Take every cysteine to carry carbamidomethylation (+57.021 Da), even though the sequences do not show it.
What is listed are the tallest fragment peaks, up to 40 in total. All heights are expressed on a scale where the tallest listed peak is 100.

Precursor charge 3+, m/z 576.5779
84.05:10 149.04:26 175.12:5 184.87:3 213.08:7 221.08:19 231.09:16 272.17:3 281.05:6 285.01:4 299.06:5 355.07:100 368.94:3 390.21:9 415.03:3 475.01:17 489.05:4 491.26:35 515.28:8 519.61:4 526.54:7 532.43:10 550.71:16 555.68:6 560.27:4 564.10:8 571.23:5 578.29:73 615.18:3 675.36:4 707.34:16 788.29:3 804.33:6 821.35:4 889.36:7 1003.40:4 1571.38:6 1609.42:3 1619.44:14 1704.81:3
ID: EEEM(+15.99)RDTNESTNTR (0.90)
Molecular formula: C64H106N22O32S; Calculated mass: 1726.7064 Da; Mass error: +3.2 ppm; Matched intensity: 34%; Bonds covered: 5 of 13; From protein: Transmembrane emp24 domain-containing protein 10 (TMED10, P49755); Position in protein: 172-185; Measured neutral mass: 1726.712 Da
Matched peaks: 84.05 = imm. E-18 | 175.12 = y1 | 231.09 = a2 | 390.21 = y3 | 491.26 = y4 | 578.29 = y5 | 707.34 = y6 | 788.29 = b6-18

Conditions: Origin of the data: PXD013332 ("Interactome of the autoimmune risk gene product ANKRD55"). Organism: Homo sapiens. The peptides result from digestion with trypsin. Spectra were acquired by CID fragmentation.